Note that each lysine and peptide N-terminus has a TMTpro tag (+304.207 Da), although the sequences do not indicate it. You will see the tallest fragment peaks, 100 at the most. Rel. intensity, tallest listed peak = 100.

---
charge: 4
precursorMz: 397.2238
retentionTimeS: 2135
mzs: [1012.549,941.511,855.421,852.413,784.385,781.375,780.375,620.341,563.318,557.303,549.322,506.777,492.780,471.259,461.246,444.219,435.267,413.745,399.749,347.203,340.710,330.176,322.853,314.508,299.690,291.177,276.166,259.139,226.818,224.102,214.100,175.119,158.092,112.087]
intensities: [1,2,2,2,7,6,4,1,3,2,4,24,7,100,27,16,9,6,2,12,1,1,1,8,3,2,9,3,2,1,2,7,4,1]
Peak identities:
ion	m/z
y1 +R	175.119
y2 +T	276.166
y3 +A	347.203
y4 +N	461.246
b2^2 +HR	299.690
b4^2 +VE	413.745
b5 +D	941.511
b5^2	471.259
b5^3	314.508
b6 +A	1012.549
b6^2	506.777
b7^2 +L	563.318
b8^2 +N	620.341
y1-17	158.092
y2-17	259.139
y3-17	330.176
y4-17	444.219
y5-17	557.303
b2-17^2	291.177
b3-17^2	340.710
Imm-R-17	112.087
What it could be: {"HRVEDALNATR": 0.99}
Mods: only the fixed ones; Chemical formula: C60[13C]7H113N21[15N]2O21; Backbone bonds with an ion: 8 of 10; Protein: Chaperonin GroEL (groEL, Q6MRI1); Measured neutral mass: 1584.866 Da; Order taken from the database: H1-R2, V3-E4

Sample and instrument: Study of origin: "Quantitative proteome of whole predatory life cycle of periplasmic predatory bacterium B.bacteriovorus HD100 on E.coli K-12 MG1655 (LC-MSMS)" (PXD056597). The sample was taken from Bdellovibrio bacteriovorus HD100. Conditions of this sample: strain: HD100 and K-12 MG1655; material: cell pellet; genotype: wild type; medium: Ca/HEPES buffer. Digest: trypsin. These spectra were measured on Orbitrap Fusion Lumos.